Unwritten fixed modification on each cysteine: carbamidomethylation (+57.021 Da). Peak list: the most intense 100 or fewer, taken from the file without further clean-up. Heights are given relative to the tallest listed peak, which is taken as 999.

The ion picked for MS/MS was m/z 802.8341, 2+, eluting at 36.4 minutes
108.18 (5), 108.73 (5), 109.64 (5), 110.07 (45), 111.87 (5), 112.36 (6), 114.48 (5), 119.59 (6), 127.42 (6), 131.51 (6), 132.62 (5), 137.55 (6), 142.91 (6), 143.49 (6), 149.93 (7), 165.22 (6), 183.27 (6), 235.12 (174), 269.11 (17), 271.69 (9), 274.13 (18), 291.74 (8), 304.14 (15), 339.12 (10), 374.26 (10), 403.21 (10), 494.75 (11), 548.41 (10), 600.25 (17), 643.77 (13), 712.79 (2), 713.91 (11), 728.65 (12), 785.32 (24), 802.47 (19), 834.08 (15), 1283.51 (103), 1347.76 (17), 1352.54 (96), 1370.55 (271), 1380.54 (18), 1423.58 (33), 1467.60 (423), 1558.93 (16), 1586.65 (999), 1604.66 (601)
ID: HPSGGSYRDSYESY (fairly confident)
Mods: none; Molecular formula: C69H93N19O26; Calculated mass: 1603.6539 Da; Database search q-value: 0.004; Observed mass: 1603.654 Da
Fragment annotation: 110.07 immonium H, 235.12 b2, 269.11 y2, 304.14 b3-H2O, 1283.51 y11, 1352.54 y12-H2O, 1370.55 y12, 1423.58 b13, 1467.60 y13, 1604.66 precursor

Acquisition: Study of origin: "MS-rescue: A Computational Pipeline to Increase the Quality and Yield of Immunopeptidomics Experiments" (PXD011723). The sample was obtained from Homo sapiens. Sample preparation did not include digestion with a protease. The instrument used was Orbitrap Fusion Lumos.